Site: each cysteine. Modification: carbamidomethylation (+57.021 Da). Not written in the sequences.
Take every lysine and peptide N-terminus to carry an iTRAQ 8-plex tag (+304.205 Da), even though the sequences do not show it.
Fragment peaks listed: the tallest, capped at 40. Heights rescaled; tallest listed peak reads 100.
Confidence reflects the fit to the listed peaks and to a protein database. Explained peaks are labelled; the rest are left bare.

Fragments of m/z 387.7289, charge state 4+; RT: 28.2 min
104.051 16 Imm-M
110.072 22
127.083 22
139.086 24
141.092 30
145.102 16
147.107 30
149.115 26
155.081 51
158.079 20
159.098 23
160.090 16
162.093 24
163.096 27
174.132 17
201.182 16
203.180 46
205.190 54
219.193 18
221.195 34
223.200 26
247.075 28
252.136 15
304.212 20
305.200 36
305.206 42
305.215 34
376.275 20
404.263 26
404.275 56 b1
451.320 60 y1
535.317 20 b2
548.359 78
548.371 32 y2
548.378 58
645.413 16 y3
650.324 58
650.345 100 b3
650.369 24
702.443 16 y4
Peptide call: VMDVPGPPK (prob. 99%)
Calculated mass: 1546.9003 Da
Mass error: -8.9 ppm
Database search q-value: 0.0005
Source protein: Titin (TTN, A0ABI8A553)
Location: 18051-18059
Species: Felis catus
Stretches of unproven order: V4-P5

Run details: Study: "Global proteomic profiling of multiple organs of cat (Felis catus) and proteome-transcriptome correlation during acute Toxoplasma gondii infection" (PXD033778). The sample under study is from Felis catus. Conditions of this sample: time: 7 days post-infection. The proteins were cleaved with trypsin. Data were collected on TripleTOF 5600.